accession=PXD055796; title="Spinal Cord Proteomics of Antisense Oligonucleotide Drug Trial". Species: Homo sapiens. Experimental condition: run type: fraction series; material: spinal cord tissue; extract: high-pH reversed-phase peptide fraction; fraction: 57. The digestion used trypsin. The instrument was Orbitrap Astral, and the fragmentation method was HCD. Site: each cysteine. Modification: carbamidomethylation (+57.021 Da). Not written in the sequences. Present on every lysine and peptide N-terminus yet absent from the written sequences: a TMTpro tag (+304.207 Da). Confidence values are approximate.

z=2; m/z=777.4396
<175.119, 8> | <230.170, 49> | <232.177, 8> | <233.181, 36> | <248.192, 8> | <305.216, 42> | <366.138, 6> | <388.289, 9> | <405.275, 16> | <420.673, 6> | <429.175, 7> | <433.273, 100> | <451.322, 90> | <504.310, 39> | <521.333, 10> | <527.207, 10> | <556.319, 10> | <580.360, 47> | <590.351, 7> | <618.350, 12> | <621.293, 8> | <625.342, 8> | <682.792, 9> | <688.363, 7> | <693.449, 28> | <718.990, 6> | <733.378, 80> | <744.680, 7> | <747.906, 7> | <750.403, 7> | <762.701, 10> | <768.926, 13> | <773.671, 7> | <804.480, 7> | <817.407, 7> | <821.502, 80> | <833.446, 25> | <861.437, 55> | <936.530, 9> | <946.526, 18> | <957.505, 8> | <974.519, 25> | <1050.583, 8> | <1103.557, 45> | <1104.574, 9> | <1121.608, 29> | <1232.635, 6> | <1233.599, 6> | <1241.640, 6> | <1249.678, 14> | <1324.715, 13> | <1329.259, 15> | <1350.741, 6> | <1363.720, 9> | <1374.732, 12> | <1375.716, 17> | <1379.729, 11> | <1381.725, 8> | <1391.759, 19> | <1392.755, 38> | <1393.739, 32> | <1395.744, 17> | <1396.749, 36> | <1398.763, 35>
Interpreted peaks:
mz,ion
305.216,intact tag
405.275,a1
429.175,int ANDQ
433.273,b1
451.322,y1
504.310,b2
580.360,y2
590.351,a3
618.350,b3
693.449,y3
733.378,b4
768.926,precursor-17^2
804.480,y4-17
821.502,y4
833.446,a5
861.437,b5
936.530,y5
946.526,a6
957.505,b6-17
974.519,b6
1050.583,y6
1103.557,b7
1104.574,y7-17
1121.608,y7
Possible identities:
  QANDQLEK (confident, 99%)
Molecular formula: C54[13C]14H114N14[15N]4O22 | Monoisotopic mass: 1552.8706 Da | Precursor mass error: -3.8 ppm | Backbone bonds with an ion: 7 of 7 | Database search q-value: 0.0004 | Species: Homo sapiens | Precursor neutral mass: 1552.865 Da | Order taken from the database: none